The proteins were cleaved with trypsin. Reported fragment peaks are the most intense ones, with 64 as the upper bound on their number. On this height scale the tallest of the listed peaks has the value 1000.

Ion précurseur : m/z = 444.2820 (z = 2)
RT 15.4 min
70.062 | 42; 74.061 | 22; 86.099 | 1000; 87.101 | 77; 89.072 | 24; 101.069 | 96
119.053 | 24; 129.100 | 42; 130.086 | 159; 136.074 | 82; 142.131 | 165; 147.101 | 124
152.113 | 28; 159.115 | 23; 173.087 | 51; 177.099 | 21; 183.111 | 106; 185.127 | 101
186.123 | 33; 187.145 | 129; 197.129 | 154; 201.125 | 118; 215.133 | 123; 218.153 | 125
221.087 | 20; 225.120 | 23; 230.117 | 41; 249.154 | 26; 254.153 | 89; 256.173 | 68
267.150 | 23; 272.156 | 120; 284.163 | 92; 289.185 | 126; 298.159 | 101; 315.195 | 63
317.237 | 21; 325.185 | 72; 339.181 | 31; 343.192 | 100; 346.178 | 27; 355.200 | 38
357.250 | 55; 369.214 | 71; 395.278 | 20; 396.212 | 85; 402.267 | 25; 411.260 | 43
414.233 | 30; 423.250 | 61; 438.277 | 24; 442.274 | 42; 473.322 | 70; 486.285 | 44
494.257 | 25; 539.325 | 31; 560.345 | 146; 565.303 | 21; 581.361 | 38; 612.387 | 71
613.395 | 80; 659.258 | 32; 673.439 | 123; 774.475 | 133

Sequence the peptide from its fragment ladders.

A precursor at m/z 444.2820 with charge 2+ means a neutral mass of 886.549 Da.

The y-ion series, read from the C-terminus, with a start of 19.018 (water plus a proton):
y2 218.153: +199.135 = maybe A + K; order not shown
y3 289.185: +71.032 = A
y4 402.267: +113.082 = L/I
y5 473.322: +71.055 = A
y6 560.345: +87.023 = S
y7 673.439: +113.094 = L/I
y8 774.475: +101.036 = T
Subtract the last y ion from the whole peptide (MH+): 113.08 = L/I

b series, read from the N-terminus, beginning at a proton (1.007):
b2 215.133: +214.126 = maybe L/I + T; order not shown
b 486.285: +271.152 = a gap that this step does not resolve

These singly charged ions give only part of the sequence: LTLSALA{199.135}. Leu and Ile weigh the same, so both are written L.

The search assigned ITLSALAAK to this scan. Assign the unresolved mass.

199.135 = AK (calculated 199.132)
Whole peptide: calculated 886.549 Da, measured 886.549.

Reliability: 99%
Marked peaks:
y2	218.153
y3	289.185
y4	402.267
y5	473.322
y6	560.345
y7	673.439
y8	774.475
b2	215.133
b5	486.285
y1-H2O	129.100
y1-NH3	130.086
y2-NH3	201.125
y3-NH3	272.156
b2-H2O	197.129
b6-H2O	581.361
a2	187.145
int(AL)	185.127
immonium T	74.061
immonium L/I	86.099
immonium L/I isotope	87.101